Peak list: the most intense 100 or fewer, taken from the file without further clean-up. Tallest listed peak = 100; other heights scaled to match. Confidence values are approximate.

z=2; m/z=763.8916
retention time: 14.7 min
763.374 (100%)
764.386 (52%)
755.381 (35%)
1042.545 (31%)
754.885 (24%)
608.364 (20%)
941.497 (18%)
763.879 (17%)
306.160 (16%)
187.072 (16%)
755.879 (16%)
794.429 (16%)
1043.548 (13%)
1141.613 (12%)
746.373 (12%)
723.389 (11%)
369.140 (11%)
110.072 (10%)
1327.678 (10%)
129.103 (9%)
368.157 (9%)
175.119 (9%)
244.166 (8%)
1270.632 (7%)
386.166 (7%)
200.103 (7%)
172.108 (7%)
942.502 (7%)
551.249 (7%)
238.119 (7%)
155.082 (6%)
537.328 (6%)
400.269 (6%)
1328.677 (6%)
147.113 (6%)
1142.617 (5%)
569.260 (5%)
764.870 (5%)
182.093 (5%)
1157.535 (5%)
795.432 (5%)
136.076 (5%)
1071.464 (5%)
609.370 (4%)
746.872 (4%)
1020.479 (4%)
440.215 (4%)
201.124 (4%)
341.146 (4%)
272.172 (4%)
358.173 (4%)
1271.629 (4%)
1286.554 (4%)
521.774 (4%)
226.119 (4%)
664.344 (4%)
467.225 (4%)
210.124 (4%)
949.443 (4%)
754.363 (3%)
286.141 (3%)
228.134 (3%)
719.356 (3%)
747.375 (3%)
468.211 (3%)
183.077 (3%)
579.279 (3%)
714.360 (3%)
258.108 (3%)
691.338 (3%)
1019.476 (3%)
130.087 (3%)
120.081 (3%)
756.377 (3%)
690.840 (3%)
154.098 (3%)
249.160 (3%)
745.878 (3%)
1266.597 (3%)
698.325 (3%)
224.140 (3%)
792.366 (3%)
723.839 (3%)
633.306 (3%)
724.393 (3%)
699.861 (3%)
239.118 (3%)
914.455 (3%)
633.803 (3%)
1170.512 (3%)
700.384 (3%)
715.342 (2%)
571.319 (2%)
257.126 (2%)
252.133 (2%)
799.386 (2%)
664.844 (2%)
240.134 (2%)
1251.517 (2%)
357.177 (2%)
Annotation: 147.113 -> y1; 244.166 -> y2; 400.269 -> y3; 537.328 -> y4; 608.364 -> y5; 723.389 -> y6; 794.429 -> y7; 941.497 -> y8; 1042.545 -> y9; 521.774 -> y9++; 1141.613 -> y10; 1327.678 -> y12; 664.344 -> y12++; 699.861 -> y13++; 200.103 -> b2; 257.126 -> b3; 386.166 -> b4; 690.840 -> b13++; 129.103 -> y1-H2O; 130.087 -> y1-NH3; 182.093 -> b2-H2O; 183.077 -> b2-NH3; 239.118 -> b3-H2O; 368.157 -> b4-H2O; 369.140 -> b4-NH3; 467.225 -> b5-H2O; 468.211 -> b5-NH3; 569.260 -> b6-NH3; 715.342 -> b7-H2O; 1266.597 -> b12-NH3; 633.306 -> b12-H2O++; 172.108 -> a2; 358.173 -> a4; 754.885 -> parent-H2O++; 755.381 -> parent-NH3++; 187.072 -> internal GE; 201.124 -> internal VT; 258.108 -> internal AGE; 286.141 -> internal GEV; 357.177 -> internal AGEV; 110.072 -> immonium H; 120.081 -> immonium F; 609.370 -> y5 isotope; 633.803 -> b12-H2O++ isotope; 664.844 -> y12++ isotope; 691.338 -> b13++ isotope; 724.393 -> y6 isotope; 755.879 -> parent-NH3++ isotope; 756.377 -> parent-NH3++ 2nd isotope; 795.432 -> y7 isotope; 942.502 -> y8 isotope; 1043.548 -> y9 isotope; 1142.617 -> y10 isotope; 1328.677 -> y12 isotope
First choice: QAGEVTFADAHRPK [very strong]
PTMs: none
Chemical formula: C66H103N21O21
Precursor mass error: +3.2 ppm
Share of listed intensity explained: 54%
Backbone bonds with an ion: 13 of 13
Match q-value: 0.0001
From protein: Serine/arginine-rich splicing factor 5 (SRSF5, Q13243)
Position in protein: 130-143
Species: Homo sapiens
Precursor neutral mass: 1525.769 Da

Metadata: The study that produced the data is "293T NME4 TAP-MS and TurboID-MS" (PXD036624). Derived from Homo sapiens. Conditions of this sample: strain: HEK293T; material: cells; treatment: bait: NME4. Protease used: trypsin. Setup: Q Exactive HF, HCD.